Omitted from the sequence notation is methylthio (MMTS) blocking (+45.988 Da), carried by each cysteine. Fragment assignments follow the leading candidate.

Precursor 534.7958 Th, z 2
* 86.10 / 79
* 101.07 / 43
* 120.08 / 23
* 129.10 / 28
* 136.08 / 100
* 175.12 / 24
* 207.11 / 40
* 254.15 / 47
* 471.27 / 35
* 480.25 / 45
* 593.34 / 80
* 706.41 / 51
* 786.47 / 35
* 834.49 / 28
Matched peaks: 136.08 imm(Y), 593.34 y5, 86.10 imm(L/I), 706.41 y6, 480.25 y4, 101.07 imm(Q), 207.11 a2, 834.49 y7, 175.12 y1, 120.08 imm(F)
Likeliest peptide: YAQIITFGR (firm)
Theoretical neutral mass: 1067.5764 Da; Precursor mass error: +0.6 ppm; Intensity explained: 78%; Cleavages seen: 5 of 8; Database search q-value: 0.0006; From protein: Cell wall assembly regulator SMI1 (SMI1, P32566); Position in protein: 261-269; Organism: Saccharomyces cerevisiae

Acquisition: Organism(s): Saccharomyces cerevisiae. Experimental condition: material: whole cell lysate, affinity pulldown eluate; medium: YPD; time: mid-exponential phase. Digestion protease: trypsin. What were the spectra measured on? Q Exactive.